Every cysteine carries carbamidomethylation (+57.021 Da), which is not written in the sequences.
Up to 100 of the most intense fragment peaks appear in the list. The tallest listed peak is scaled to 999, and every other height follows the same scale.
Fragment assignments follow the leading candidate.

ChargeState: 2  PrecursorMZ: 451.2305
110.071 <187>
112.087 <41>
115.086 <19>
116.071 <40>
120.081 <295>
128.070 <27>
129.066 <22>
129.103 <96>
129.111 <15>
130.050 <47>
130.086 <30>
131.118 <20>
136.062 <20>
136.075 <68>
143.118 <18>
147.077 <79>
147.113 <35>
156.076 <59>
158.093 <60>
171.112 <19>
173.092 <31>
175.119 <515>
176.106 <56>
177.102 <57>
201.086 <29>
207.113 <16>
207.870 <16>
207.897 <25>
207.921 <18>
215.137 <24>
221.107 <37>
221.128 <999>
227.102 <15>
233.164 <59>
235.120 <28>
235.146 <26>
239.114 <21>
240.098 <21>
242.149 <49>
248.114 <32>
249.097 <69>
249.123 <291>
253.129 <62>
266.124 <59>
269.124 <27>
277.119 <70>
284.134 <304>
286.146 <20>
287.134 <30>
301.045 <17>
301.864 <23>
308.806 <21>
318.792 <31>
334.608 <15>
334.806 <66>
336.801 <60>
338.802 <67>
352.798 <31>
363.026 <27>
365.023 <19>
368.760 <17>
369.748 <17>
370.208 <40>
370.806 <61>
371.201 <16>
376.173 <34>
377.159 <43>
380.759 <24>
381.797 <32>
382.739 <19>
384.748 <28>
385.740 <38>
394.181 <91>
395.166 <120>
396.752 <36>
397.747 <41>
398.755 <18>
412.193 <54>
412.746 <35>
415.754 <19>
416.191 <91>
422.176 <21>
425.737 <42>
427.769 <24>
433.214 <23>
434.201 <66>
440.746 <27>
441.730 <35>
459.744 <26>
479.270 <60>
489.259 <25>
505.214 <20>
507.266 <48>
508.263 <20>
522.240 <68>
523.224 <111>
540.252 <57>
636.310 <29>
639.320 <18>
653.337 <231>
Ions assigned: 110.071 -> imm(H); 120.081 -> imm(F); 129.066 -> y1-H2O; 130.050 -> y1-NH3; 147.077 -> y1; 221.128 -> a2; 242.149 -> internal LQ; 249.123 -> b2; 266.124 -> y2-H2O; 284.134 -> y2; 370.208 -> internal LQQ; 394.181 -> y3-H2O; 395.166 -> y3-NH3; 412.193 -> y3; 507.266 -> internal LQQH; 522.240 -> y4-H2O; 523.224 -> y4-NH3; 540.252 -> y4; 636.310 -> y5-NH3; 653.337 -> y5
Candidate: TFLQQHQ 98%
Modified residues: none
Chemical formula: C40H60N12O12
Theoretical neutral mass: 900.4454 Da
Intensity explained: 50%
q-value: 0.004
Stretches of unproven order: T1-F2

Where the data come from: Cleavage enzyme: trypsin. Tandem mass spectra were obtained on Q Exactive by means of HCD fragmentation.